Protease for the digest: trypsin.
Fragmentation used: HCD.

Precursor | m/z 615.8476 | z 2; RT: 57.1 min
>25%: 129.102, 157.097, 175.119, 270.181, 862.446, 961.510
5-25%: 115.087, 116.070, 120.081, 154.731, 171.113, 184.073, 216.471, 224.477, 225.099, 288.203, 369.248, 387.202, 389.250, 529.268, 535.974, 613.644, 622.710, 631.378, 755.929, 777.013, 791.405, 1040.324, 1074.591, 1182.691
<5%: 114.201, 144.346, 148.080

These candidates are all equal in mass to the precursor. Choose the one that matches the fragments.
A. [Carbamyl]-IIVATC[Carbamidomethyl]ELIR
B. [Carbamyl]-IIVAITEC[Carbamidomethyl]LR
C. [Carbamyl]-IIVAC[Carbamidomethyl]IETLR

C, i.e. [Carbamyl]-IIVAC[Carbamidomethyl]IETLR.

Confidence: 0.99
Marked peaks: 175.119 -> y1+, 288.203 -> y2+, 389.250 -> y3+, 631.378 -> y5+, 791.405 -> y6+, 862.446 -> y7+, 961.510 -> y8+, 1074.591 -> y9+, 157.097 -> b1+, 270.181 -> b2+, 369.248 -> b3+, 387.202 -> y6-H2O++, 129.102 -> a1+, 171.113 -> VA internal